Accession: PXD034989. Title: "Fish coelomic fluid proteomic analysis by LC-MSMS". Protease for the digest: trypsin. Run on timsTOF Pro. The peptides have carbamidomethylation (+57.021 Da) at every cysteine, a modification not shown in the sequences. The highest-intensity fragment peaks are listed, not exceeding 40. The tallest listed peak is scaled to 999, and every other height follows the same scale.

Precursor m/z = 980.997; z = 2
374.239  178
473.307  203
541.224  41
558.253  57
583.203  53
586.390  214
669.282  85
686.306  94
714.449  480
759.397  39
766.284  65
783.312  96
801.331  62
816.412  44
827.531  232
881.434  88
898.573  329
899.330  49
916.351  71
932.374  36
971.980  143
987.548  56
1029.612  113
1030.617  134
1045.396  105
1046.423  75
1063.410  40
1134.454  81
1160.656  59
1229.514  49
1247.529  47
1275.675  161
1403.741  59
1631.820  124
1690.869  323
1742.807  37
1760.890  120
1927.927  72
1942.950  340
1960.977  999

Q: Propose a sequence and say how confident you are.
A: SLENNQDMMAIQIVNLK (99%)

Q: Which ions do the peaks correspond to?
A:
- y3, 374.239
- y4, 473.307
- b5-NH3, 541.224
- b5, 558.253
- y5, 586.390
- b6-NH3, 669.282
- b6, 686.306
- y6, 714.449
- y13++, 759.397
- b7-H2O, 783.312
- b7, 801.331
- y14++, 816.412
- y7, 827.531
- y8, 898.573
- b8, 932.374
- prec-H2O++, 971.980
- y9, 1029.612
- y9 isotope, 1030.617
- b9-H2O, 1045.396
- b9, 1063.410
- b10, 1134.454
- y10, 1160.656
- b11-H2O, 1229.514
- b11, 1247.529
- y11, 1275.675
- y12, 1403.741
- y14, 1631.820
- y15, 1760.890
- prec, 1960.977

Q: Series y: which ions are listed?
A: y3, y4, y5, y6, y7, y8, y9, y10, y11, y12, y13, y14 and y15.